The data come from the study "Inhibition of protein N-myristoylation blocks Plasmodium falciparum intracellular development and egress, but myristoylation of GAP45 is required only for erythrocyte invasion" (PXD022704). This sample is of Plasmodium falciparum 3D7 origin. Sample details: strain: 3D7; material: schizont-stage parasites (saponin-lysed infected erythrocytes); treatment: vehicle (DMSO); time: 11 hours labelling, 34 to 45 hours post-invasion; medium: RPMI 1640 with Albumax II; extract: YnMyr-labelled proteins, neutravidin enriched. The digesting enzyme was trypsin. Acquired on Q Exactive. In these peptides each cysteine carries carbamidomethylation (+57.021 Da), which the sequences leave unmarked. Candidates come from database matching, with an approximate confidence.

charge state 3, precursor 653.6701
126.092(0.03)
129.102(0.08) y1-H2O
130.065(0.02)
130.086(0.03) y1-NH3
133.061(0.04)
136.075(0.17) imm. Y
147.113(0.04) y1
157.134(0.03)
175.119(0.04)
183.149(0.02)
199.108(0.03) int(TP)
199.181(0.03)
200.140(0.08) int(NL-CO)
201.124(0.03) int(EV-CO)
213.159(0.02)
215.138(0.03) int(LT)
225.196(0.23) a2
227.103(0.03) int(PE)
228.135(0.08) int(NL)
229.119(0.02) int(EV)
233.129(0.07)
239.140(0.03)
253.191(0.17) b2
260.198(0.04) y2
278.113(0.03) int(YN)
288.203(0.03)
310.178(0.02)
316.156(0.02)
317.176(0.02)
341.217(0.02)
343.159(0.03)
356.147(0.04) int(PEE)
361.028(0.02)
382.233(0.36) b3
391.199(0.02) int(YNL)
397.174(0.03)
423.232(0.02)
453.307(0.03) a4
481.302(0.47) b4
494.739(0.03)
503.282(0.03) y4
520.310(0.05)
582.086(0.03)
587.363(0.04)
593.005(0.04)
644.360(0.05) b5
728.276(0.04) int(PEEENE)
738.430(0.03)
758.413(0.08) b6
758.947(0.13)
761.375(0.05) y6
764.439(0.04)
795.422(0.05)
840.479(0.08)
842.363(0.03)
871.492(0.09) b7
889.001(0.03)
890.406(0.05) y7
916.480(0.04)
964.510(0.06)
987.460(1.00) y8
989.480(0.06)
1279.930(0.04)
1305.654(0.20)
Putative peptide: (+26)-LLEVYNLTPEEENELK 90%
Monoisotopic mass: 1957.9884 Da
Intensity explained: 69%
Backbone bonds with an ion: 12 of 15
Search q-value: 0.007
Protein: Merozoite surface protein 1 (MSP1, Q8I0U8)
Protein positions: 828-843
Organism: Plasmodium falciparum